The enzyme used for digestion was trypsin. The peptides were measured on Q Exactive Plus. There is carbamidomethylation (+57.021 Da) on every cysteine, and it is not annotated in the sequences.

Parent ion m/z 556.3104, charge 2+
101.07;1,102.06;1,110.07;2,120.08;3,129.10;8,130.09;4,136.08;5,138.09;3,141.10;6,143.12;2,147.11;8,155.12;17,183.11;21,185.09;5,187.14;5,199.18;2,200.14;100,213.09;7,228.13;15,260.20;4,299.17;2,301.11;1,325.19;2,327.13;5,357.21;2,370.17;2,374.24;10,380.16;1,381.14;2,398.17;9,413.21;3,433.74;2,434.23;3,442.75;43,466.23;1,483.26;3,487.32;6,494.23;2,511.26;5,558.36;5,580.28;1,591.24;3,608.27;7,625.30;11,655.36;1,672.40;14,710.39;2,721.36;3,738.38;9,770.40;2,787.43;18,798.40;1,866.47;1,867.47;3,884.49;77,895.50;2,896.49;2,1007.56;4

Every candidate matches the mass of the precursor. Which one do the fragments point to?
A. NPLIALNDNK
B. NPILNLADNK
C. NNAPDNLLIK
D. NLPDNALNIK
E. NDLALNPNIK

NLPDNALNIK, choice D.

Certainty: almost certain
Peaks accounted for: y1+ 147.11; y2+ 260.20; y3+ 374.24; y4+ 487.32; y5+ 558.36; y6+ 672.40; y7+ 787.43; y8+ 884.49; y8++ 442.75; b2+ 228.13; b3+ 325.19; b6+ 625.30; b7+ 738.38; y1-H2O+ 129.10; y1-NH3+ 130.09; y3-NH3+ 357.21; y7-NH3+ 770.40; y8-H2O+ 866.47; y8-NH3+ 867.47; y8-H2O++ 433.74; y8-NH3++ 434.23; b6-NH3+ 608.27; b7-NH3+ 721.36; a2+ 200.14; PD-CO internal 185.09; PD internal 213.09; NAL internal 299.17; DNA internal 301.11; PDN internal 327.13; PDNA internal 398.17; NALN internal 413.21